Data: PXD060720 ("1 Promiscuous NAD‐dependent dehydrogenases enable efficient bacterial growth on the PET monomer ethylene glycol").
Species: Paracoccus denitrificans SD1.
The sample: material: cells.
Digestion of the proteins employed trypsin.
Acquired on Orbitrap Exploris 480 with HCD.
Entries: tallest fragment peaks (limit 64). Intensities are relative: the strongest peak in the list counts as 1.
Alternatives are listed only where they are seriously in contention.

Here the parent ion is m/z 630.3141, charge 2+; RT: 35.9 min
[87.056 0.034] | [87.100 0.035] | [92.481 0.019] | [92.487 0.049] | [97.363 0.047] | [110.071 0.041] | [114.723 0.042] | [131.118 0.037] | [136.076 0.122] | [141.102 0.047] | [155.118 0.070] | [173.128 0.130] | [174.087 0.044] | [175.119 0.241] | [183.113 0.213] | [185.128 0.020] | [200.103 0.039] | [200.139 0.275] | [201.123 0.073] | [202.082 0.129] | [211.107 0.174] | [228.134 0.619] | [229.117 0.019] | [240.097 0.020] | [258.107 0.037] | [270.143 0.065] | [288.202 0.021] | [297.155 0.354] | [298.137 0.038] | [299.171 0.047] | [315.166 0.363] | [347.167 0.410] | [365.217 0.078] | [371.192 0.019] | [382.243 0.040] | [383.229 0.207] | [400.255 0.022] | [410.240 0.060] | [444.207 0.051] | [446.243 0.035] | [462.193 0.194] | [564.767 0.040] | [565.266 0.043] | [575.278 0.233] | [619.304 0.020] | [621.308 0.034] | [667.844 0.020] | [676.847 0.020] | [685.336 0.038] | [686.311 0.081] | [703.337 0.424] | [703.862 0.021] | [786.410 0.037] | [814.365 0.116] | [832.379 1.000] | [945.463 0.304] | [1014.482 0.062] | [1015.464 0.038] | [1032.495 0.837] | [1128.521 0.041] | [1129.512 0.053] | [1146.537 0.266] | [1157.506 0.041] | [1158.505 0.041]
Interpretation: INSIEQLDGDR, secure
Mods: none | Chemical formula: C51H86N16O21 | Calculated monoisotopic mass: 1258.6153 Da | Source protein: PD-(D/E)XK motif protein (Pden_2089, A1B3T7) | Taxon: Paracoccus denitrificans | Measured neutral mass: 1258.614 Da | Residues the ladder does not order: G9-D10
Peak identities: y1 175.119 | y3 347.167 | y4 462.193 | y5 575.278 | y6 703.337 | y7 832.379 | y8 945.463 | y9 1032.495 | y10 1146.537 | b2 228.134 | b3 315.166 | y6-NH3 686.311 | y7-H2O 814.365 | y9-H2O 1014.482 | y9-NH3 1015.464 | y10-H2O 1128.521 | y10-NH3 1129.512 | y10-H2O++ 564.767 | b2-NH3 211.107 | b3-H2O 297.155 | b3-NH3 298.137 | b4-H2O 410.240 | a2 200.139 | prec-H2O++ 621.308 | int(SI-CO) 173.128 | int(NS-CO) 174.087 | int(SI-H2O) 183.113 | int(SI) 201.123 | int(NS) 202.082 | int(LD) 229.117 | int(EQ-H2O) 240.097 | int(EQ) 258.107 | int(IEQ) 371.192 | int(NSIE) 444.207 | N immonium 87.056 | y10-H2O++ 13C 565.266